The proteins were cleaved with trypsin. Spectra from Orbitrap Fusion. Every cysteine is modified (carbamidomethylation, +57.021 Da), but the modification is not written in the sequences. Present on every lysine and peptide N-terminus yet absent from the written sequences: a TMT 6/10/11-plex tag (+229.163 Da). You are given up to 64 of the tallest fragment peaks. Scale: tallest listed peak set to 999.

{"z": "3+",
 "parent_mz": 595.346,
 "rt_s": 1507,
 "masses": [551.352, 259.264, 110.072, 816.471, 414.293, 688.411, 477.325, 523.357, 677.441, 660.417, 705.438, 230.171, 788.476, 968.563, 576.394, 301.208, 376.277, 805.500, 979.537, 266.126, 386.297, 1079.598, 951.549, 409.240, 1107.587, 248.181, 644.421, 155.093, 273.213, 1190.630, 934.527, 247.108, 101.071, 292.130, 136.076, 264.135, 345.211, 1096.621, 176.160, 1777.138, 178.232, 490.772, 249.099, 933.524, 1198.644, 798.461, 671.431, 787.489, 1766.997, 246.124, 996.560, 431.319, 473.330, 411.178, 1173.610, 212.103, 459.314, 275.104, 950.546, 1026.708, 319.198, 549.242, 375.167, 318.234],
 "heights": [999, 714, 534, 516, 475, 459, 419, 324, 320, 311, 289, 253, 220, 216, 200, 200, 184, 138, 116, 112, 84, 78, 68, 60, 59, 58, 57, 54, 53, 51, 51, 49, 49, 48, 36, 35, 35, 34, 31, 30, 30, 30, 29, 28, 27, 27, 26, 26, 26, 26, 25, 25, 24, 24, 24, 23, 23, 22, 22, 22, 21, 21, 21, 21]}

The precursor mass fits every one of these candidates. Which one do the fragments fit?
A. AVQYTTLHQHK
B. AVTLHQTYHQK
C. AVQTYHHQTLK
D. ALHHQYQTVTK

Candidate D: ALHHQYQTVTK.

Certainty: near certain
Fragment ions: 376.277 = y1, 477.325 = y2, 576.394 = y3, 677.441 = y4, 805.500 = y5, 968.563 = y6, 1096.621 = y7, 301.208 = b1, 414.293 = b2, 551.352 = b3, 688.411 = b4, 816.471 = b5, 979.537 = b6, 1107.587 = b7, 459.314 = y2-H2O, 660.417 = y4-NH3, 787.489 = y5-H2O, 788.476 = y5-NH3, 950.546 = y6-H2O, 1079.598 = y7-NH3, 798.461 = b5-H2O, 1190.630 = b8-H2O, 273.213 = a1, 386.297 = a2, 523.357 = a3, 264.135 = internal-QY-CO, 266.126 = internal-HQ, 292.130 = internal-QY, 101.071 = immonium Q, 110.072 = immonium H, 136.076 = immonium Y, 230.171 = whole tag